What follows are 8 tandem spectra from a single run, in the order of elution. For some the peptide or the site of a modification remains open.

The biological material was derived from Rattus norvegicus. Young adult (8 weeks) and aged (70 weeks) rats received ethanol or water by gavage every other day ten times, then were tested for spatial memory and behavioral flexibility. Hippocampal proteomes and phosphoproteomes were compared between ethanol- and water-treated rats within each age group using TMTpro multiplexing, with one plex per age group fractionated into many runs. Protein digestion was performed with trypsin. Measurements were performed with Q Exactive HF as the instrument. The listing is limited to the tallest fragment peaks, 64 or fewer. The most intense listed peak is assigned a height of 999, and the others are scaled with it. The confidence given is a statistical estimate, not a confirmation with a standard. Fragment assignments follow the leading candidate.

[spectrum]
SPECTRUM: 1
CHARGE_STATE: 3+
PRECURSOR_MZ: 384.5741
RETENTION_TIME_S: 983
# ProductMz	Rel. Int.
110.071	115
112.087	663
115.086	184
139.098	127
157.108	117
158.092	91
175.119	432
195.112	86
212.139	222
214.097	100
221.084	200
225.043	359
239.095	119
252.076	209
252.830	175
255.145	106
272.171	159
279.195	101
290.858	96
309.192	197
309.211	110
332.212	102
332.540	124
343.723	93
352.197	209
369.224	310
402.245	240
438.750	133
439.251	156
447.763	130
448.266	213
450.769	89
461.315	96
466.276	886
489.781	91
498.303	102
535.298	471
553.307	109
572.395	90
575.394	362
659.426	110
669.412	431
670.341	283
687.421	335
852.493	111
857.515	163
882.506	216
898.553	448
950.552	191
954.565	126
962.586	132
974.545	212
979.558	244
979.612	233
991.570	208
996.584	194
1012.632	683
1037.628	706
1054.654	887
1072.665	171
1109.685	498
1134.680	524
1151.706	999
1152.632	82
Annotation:
* 175.119 = y1
* 272.171 = y2
* 369.224 = y3
* 466.276 = y4
* 535.298 = y5
* 461.315 = b1
* 309.211 = b2^2
* 343.723 = b3^2
* 157.108 = y1-H2O
* 158.092 = y1-NH3
* 255.145 = y2-NH3
* 352.197 = y3-NH3
* 448.266 = y4-H2O
* 669.412 = b3-NH3
* 1151.706 = parent
* 112.087 = immonium R-NH3
Candidate sequences:
1. (tmtpro)-RRS(-h2o)PPPR	90%
Formula: C44[13C]7H87N17[15N]2O11
Calculated monoisotopic mass: 1150.7008 Da
Cleavages seen: 6 of 6
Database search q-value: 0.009
Observed mass: 1150.700 Da

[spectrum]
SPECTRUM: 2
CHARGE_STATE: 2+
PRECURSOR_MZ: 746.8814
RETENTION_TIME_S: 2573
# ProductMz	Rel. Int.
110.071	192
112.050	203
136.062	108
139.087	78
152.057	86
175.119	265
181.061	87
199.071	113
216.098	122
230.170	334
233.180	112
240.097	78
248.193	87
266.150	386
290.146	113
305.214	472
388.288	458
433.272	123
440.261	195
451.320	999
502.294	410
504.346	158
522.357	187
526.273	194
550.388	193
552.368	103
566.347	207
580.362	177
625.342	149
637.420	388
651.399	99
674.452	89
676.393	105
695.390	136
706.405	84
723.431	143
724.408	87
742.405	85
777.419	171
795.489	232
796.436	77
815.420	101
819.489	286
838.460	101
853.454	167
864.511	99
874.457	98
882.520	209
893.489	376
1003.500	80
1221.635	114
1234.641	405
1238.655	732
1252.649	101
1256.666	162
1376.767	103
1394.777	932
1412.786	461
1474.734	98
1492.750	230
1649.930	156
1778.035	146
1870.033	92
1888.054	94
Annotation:
* 451.320 = y1
* 580.362 = y2
* 695.390 = y3
* 796.436 = y4
* 893.489 = y5
* 433.272 = b1
* 502.294 = b2-H3PO4
* 815.420 = b5-H3PO4
* 1492.750 = parent
* 305.214 = intact tag
Candidate sequences:
1. (tmtpro)-QS(ph)PTDEK(tmtpro)	99%
Formula: C48[13C]14H104N11[15N]4O24P
Calculated monoisotopic mass: 1491.7467 Da
Cleavages seen: 6 of 6
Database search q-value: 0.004
Observed mass: 1491.748 Da

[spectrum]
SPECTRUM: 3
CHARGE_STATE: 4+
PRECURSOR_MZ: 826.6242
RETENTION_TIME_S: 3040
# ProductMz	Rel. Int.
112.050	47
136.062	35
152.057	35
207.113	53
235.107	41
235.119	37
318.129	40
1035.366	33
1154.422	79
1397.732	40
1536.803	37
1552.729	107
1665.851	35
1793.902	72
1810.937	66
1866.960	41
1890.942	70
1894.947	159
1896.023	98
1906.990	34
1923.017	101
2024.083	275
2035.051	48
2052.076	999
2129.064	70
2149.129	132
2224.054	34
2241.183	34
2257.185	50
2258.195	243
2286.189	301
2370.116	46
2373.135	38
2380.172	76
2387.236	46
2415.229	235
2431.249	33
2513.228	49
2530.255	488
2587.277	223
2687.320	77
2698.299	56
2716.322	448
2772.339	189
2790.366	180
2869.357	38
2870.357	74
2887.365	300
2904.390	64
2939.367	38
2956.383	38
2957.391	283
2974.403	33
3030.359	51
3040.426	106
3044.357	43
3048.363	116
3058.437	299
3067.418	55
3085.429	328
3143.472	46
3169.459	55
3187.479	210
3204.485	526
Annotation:
* 1397.732 = b9
* 1810.937 = b12
* 2052.076 = b14
* 2149.129 = b15
* 2286.189 = b16
* 2415.229 = b17
* 2530.255 = b18
* 2587.277 = b19
* 2716.322 = b20
* 2887.365 = b22
* 318.129 = y3-H3PO4
* 1536.803 = b10-NH3
* 1665.851 = b11-NH3
* 1793.902 = b12-NH3
* 1906.990 = b13-NH3
* 2035.051 = b14-NH3
* 2513.228 = b18-NH3
* 2698.299 = b20-H2O
* 2869.357 = b22-H2O
* 2870.357 = b22-NH3
* 2956.383 = b23-H3PO4
* 3085.429 = b24-H3PO4
* 2024.083 = a14
* 2258.195 = a16
* 2387.236 = a17
* 235.119 = int PH
* 2957.391 = b23-H3PO4 iso1
Candidate sequences:
1. (tmtpro)-VRPPQEEQEREQLQPHEN(deam)GEGNS(ph)ET at M+1	30%
2. (tmtpro)-VRPPQEEQEREQLQPHENGEGN(deam)S(ph)ET at M+1	5%
3. other	65%
Observed mass: 3302.468 Da (M+1 peak)

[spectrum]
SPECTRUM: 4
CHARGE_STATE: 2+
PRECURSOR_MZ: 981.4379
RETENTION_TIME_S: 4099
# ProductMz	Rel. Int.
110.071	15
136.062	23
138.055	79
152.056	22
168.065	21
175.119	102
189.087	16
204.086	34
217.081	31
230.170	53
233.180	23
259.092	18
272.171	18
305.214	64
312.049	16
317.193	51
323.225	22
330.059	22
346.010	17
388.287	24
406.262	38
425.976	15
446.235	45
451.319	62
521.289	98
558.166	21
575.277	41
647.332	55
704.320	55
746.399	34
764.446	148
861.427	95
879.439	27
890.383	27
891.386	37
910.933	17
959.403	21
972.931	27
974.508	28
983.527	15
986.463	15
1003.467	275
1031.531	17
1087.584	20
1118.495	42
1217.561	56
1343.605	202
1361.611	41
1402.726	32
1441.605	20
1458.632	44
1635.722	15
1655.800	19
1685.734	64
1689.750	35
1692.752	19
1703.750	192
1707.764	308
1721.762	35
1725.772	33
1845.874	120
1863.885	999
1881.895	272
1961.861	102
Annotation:
* 175.119 = y1
* 317.193 = y3
* 446.235 = y4
* 575.277 = y5
* 704.320 = y6
* 890.383 = y8
* 1003.467 = y9
* 1118.495 = y10
* 1217.561 = y11
* 406.262 = b1
* 521.289 = b2
* 959.403 = b6
* 1343.605 = y13-H3PO4
* 1458.632 = y14-H3PO4
* 647.332 = b4-H3PO4
* 746.399 = b5-H3PO4
* 861.427 = b6-H3PO4
* 974.508 = b7-H3PO4
* 1031.531 = b8-H3PO4
* 972.931 = parent-NH3^2
* 1961.861 = parent
* 305.214 = intact tag
Candidate sequences:
1. (tmtpro)-TN(deam)GS(ph)VDLGEEEEAAR	90%
Formula: C70[13C]7H126N19[15N]2O36P
Calculated monoisotopic mass: 1960.8588 Da
Cleavages seen: 11 of 14
Observed mass: 1960.861 Da

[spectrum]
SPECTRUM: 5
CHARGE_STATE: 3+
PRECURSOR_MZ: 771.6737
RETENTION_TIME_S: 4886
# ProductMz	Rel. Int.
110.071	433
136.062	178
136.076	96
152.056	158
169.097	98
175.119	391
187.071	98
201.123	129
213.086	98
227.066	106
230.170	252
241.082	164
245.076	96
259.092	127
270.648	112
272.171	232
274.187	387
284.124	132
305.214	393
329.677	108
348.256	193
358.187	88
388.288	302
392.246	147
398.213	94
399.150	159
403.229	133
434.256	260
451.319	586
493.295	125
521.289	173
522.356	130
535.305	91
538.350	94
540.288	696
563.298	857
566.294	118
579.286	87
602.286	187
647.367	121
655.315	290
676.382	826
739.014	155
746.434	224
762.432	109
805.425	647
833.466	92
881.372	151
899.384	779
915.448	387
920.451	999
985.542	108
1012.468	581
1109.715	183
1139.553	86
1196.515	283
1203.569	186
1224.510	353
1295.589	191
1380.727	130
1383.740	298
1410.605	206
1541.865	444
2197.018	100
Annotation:
* 175.119 = y1
* 274.187 = y2
* 403.229 = y3
* 540.288 = y4
* 270.648 = y4^2
* 655.315 = y5
* 899.384 = y7
* 1012.468 = y8
* 434.256 = b1
* 563.298 = b2
* 676.382 = b3
* 805.425 = b4
* 920.451 = b5
* 881.372 = y7-H2O
* 1196.515 = y10-H3PO4
* 1295.589 = y11-H3PO4
* 1410.605 = y12-H3PO4
* 1203.569 = b8-H3PO4
* 535.305 = a2
* 739.014 = parent-H3PO4^3
* 227.066 = int ED-H2O
* 245.076 = int ED
* 110.071 = immonium H
* 305.214 = intact tag
Candidate sequences:
1. (tmtpro)-EELEDVS(ph)DLEDDHEVR	99%
Formula: C86[13C]7H147N22[15N]2O42P
Calculated monoisotopic mass: 2312.0018 Da
Cleavages seen: 12 of 15
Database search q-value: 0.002
Observed mass: 2311.999 Da

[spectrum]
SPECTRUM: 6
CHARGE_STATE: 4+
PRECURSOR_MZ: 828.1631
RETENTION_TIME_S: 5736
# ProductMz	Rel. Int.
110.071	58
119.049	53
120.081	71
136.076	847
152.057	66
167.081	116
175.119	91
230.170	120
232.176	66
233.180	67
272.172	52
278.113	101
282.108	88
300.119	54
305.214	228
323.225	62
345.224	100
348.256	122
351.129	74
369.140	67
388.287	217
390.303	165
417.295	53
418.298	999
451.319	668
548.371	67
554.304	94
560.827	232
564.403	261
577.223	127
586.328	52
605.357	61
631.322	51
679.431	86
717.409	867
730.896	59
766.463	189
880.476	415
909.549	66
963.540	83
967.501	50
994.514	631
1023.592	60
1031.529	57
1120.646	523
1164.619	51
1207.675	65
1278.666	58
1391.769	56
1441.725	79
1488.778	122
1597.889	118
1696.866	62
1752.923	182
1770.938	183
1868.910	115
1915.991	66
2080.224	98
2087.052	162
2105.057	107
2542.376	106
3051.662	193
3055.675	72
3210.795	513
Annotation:
* 451.319 = y1
* 564.403 = y2
* 679.431 = y3
* 766.463 = y4
* 1696.866 = y9
* 1868.910 = y11
* 418.298 = b1
* 717.409 = b4
* 880.476 = b5
* 994.514 = b6
* 1164.619 = b8
* 1278.666 = b9
* 1441.725 = b10
* 1770.938 = y11-H3PO4
* 967.501 = y12-H3PO4^2
* 2105.057 = y14-H3PO4
* 390.303 = a1
* 278.113 = int YN
* 282.108 = int PSD-H2O
* 300.119 = int PSD
* 577.223 = int PSDYN
* 605.357 = int GDK(tmtpro)
* 136.076 = immonium Y
* 305.214 = intact tag
Candidate sequences:
1. (tmtpro)-IPSDYNLGNYGDK(tmtpro)T(ph)SDN(deam)SDIK(tmtpro)	90%
Formula: C122[13C]21H225N28[15N]6O52P
Calculated monoisotopic mass: 3308.6271 Da
Cleavages seen: 12 of 20
Observed mass: 3308.623 Da

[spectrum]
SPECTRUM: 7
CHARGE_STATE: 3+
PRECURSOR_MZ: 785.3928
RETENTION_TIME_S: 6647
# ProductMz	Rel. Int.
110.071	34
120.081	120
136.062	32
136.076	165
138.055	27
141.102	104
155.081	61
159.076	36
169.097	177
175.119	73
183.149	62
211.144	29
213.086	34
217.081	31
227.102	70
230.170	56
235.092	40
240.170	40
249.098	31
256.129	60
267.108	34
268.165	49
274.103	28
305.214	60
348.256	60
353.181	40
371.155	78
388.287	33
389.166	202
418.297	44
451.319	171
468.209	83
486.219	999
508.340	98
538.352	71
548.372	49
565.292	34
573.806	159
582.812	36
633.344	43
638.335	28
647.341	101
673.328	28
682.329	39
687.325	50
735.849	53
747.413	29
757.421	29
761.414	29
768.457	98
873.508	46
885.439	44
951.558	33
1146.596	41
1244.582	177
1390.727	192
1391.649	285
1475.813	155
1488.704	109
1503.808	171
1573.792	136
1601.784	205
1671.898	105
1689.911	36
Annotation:
* 235.092 = y2
* 389.166 = y4
* 486.219 = y5
* 418.297 = b1
* 1244.582 = b8
* 1391.649 = b9
* 1488.704 = b10
* 1601.784 = b11
* 885.439 = b13^2
* 217.081 = y2-H2O
* 274.103 = y3-H2O
* 371.155 = y4-H2O
* 468.209 = y5-H2O
* 873.508 = b5-H3PO4
* 1146.596 = b8-H3PO4
* 573.806 = b8-H3PO4^2
* 647.341 = b9-H3PO4^2
* 687.325 = b9-H2O^2
* 1390.727 = b10-H3PO4
* 735.849 = b10-H2O^2
* 1503.808 = b11-H3PO4
* 1671.898 = b13-H3PO4
* 1573.792 = a11
* 141.102 = int PA-CO
* 155.081 = int PG
* 159.076 = int GT
* 169.097 = int PA
* 183.149 = int PI-CO
* 211.144 = int PI
* 256.129 = int PGT
* 268.165 = int PAV
* 353.181 = int PPGT
* 120.081 = immonium F
* 305.214 = intact tag
Candidate sequences:
1. (tmtpro)-LTRES(ph)GTDFPIPAVPPGTD	65%
2. (tmtpro)-LTRESGT(ph)DFPIPAVPPGTD	25%
3. (tmtpro)-LT(ph)RESGTDFPIPAVPPGTD	10%
Too few site-determining ions to place the modification firmly.
Observed mass: 2353.157 Da

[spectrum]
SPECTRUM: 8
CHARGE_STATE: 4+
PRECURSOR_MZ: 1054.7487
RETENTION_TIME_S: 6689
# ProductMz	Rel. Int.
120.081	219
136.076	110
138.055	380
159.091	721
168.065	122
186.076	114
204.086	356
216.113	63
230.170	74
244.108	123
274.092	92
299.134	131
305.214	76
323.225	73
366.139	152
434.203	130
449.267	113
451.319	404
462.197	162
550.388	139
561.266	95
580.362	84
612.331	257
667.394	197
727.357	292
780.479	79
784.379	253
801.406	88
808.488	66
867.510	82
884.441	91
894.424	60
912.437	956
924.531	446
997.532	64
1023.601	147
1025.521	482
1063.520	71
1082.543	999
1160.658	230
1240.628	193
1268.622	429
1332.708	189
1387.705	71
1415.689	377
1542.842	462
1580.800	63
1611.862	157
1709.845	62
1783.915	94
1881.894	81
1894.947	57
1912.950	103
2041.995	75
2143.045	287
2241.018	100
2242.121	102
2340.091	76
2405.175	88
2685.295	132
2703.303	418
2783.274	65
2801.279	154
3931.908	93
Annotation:
* 451.319 = y1
* 580.362 = y2
* 667.394 = y3
* 780.479 = y4
* 867.510 = y5
* 924.531 = y6
* 1023.601 = y7
* 1160.658 = y8
* 1332.708 = y10
* 1542.842 = y12
* 1709.845 = y13
* 1881.894 = y15
* 2241.018 = y18
* 2340.091 = y19
* 2801.279 = y23
* 449.267 = b2
* 612.331 = b3
* 727.357 = b4
* 784.379 = b5
* 912.437 = b6
* 1025.521 = b7
* 1082.543 = b8
* 1268.622 = b9
* 1415.689 = b10
* 1611.862 = y13-H3PO4
* 1783.915 = y15-H3PO4
* 1912.950 = y16-H3PO4
* 2041.995 = y17-H3PO4
* 2143.045 = y18-H3PO4
* 2242.121 = y19-H3PO4
* 2405.175 = y20-H3PO4
* 2703.303 = y23-H3PO4
* 2783.274 = y23-H2O
* 894.424 = b6-H2O
* 884.441 = a6
* 997.532 = a7
* 1240.628 = a9
* 216.113 = int GW-CO
* 244.108 = int GW
* 299.134 = int PSN
* 462.197 = int PSNY
* 561.266 = int PSNYV
* 120.081 = immonium F
* 136.076 = immonium Y
* 159.091 = immonium W
* 305.214 = intact tag
Candidate sequences:
1. (tmtpro)-GSYN(deam)GQIGWFPSNYVTEEGDS(ph)PLGDHVGSLSEK(tmtpro)	90%
Formula: C171[13C]14H274N41[15N]4O65P
Calculated monoisotopic mass: 4214.9607 Da
Cleavages seen: 23 of 32
Observed mass: 4214.966 Da